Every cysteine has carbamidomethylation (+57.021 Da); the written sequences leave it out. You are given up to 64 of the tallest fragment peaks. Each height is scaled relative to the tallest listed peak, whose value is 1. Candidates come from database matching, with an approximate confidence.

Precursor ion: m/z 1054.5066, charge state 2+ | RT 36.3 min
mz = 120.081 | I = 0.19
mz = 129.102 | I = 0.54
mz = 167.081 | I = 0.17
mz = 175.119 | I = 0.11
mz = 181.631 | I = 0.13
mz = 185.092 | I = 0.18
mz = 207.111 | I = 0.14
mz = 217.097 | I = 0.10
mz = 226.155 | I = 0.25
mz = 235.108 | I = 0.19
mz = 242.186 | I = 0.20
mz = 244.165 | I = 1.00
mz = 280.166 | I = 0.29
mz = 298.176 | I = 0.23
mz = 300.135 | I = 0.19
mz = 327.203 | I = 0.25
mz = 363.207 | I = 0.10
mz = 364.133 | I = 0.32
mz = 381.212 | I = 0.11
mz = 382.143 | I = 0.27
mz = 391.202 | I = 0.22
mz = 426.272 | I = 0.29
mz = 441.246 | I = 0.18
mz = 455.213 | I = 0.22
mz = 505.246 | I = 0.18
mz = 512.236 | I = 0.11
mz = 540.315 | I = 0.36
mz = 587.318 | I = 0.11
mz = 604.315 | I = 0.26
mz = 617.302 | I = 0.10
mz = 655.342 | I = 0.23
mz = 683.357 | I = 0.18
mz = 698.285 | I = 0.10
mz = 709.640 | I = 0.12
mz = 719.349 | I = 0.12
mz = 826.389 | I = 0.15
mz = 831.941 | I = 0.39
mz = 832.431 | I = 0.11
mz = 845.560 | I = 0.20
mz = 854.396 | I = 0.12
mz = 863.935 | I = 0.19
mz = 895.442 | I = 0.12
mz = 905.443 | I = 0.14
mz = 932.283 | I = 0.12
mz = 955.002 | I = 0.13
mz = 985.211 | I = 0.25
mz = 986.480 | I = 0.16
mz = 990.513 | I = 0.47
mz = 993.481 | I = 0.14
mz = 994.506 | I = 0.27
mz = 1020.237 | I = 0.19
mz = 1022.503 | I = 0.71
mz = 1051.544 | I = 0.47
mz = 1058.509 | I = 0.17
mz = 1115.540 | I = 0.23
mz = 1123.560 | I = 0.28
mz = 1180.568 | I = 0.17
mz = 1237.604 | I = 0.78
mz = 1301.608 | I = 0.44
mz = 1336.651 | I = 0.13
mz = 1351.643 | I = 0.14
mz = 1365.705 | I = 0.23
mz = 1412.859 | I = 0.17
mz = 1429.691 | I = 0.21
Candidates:
  FSM(+15.99)PSLKGEGPELDVNM(+15.99)PK (confidence 0.99)
Mods: oxidation on M3 and oxidation on M17 | Cleavages seen: 12 of 18 | Protein: AHNAK nucleoprotein (Ahnak, E9Q616)
Marked peaks:
y2: 244.165
y3: 391.202
y4: 505.246
y5: 604.315
y6: 719.349
y7: 832.431
y9: 1058.509
y10: 1115.540
y12: 1301.608
y13: 1429.691
y16^2: 863.935
b2: 235.108
b3: 382.143
b9: 993.481
y1-H2O: 129.102
y2-H2O: 226.155
y3-CH4SO: 327.203
y4-CH4SO: 441.246
y5-CH4SO: 540.315
y6-CH4SO: 655.342
y10-CH4SO: 1051.544
y12-CH4SO: 1237.604
y13-CH4SO: 1365.705
y16-CH4SO^2: 831.941
b2-H2O: 217.097
b3-H2O: 364.133
a2: 207.111
precursor-CH4SO^2: 1022.503
int(PSL-H2O): 280.166
int(PSL): 298.176
int(PSLK): 426.272
int(PELD): 455.213
F immonium: 120.081

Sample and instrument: The sample was taken from Mus musculus. Experimental condition: material: keratinocytes; genotype: Cre-inducible TurboID-MAP3K1 transgenic. The digestion used trypsin. Setup: Orbitrap Eclipse, HCD.